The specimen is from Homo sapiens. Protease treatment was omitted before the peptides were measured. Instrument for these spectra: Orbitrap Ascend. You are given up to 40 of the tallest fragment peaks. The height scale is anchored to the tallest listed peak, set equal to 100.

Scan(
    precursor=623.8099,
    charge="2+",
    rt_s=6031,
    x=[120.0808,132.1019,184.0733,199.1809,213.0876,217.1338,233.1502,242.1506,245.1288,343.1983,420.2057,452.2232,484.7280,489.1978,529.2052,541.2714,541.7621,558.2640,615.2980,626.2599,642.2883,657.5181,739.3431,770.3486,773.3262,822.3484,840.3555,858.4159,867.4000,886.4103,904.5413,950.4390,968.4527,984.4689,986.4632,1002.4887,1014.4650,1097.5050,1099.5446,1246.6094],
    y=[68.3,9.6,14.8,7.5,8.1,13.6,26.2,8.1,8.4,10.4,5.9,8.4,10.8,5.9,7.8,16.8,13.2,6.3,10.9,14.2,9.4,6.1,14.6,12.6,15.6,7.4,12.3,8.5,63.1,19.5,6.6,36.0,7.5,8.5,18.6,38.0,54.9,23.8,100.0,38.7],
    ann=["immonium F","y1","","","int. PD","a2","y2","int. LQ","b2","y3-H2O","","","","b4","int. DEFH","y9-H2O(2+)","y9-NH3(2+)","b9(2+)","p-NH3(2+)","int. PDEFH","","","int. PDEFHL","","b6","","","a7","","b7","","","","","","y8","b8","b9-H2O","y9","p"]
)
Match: FPDEFHLQTL
Confidence: 98%
PTMs: none; Molecular formula: C59H83N13O17; Intensity explained: 70%; Bonds covered: 7 of 9; Species: Homo sapiens; Precursor neutral mass: 1245.605 Da